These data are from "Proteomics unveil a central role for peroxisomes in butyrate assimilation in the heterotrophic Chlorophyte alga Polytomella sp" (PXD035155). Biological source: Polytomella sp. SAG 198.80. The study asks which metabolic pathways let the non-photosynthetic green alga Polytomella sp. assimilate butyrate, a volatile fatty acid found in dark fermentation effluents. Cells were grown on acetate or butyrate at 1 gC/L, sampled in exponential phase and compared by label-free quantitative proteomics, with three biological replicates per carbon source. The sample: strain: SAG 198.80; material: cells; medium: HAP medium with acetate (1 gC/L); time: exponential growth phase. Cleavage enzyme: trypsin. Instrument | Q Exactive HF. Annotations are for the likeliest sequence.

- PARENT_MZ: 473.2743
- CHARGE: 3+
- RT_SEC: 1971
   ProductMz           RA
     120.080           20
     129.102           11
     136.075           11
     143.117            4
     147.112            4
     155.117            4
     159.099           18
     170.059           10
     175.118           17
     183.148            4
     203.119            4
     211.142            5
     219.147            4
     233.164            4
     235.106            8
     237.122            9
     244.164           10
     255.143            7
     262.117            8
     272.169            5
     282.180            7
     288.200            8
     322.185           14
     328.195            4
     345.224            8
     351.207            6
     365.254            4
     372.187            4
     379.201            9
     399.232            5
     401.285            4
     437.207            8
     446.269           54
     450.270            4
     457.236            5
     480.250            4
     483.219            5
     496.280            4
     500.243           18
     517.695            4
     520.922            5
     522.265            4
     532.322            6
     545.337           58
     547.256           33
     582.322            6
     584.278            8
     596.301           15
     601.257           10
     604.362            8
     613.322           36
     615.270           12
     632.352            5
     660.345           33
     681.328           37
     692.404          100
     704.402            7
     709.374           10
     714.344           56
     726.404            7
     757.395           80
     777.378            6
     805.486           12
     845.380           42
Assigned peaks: 120.080 -> F immonium, 175.118 -> y_1, 288.200 -> y_2, 328.195 -> y_3-NH3, 345.224 -> y_3, 372.187 -> b_3, 446.269 -> y_4, 483.219 -> b_4-NH3, 500.243 -> b_4, 545.337 -> y_5, 596.301 -> b_5-NH3, 613.322 -> b_5, 692.404 -> y_6, 726.404 -> b_6, 805.486 -> y_7
Top candidate: NKEQLLFVTGLR (prob. 99%)
Molecular formula: C64H108N18O18; Cleavages seen: 9 of 11; Residues whose order the peaks leave open: N1-E3